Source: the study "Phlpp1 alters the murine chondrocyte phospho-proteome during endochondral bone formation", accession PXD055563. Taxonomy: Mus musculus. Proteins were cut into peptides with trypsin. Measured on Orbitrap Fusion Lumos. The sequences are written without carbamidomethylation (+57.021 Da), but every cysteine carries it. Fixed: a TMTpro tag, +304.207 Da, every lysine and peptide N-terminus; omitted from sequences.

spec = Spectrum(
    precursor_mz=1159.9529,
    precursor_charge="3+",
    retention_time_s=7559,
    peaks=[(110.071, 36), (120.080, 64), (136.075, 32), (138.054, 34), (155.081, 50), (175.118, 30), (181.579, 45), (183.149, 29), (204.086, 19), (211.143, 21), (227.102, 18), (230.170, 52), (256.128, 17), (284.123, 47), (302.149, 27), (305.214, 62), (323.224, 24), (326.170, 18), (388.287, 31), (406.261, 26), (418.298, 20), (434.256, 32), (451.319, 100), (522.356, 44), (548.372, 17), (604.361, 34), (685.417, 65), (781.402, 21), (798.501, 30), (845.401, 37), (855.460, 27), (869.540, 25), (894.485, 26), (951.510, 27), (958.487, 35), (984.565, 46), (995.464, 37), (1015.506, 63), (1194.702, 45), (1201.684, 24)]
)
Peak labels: 120.080 Imm-F; 136.075 Imm-Y; 284.123 int(PGE); 302.149 int(PGF); 305.214 whole tag; 406.261 a_1; 434.256 b_1; 451.319 y_1; 522.356 y_2; 685.417 y_3; 781.402 b_4-CH4SO; 798.501 y_4; 845.401 b_4; 869.540 y_5; 894.485 b_5-CH4SO; 951.510 b_6-CH4SO; 958.487 b_5; 1015.506 b_6
Ranked matches:
1) EM(+15.99)YTLGITNFPIPGEPGFPLNAIYAK, probability 0.90
PTMs: oxidation on M2
Intensity explained: 53%
Precursor neutral mass: 3476.837 Da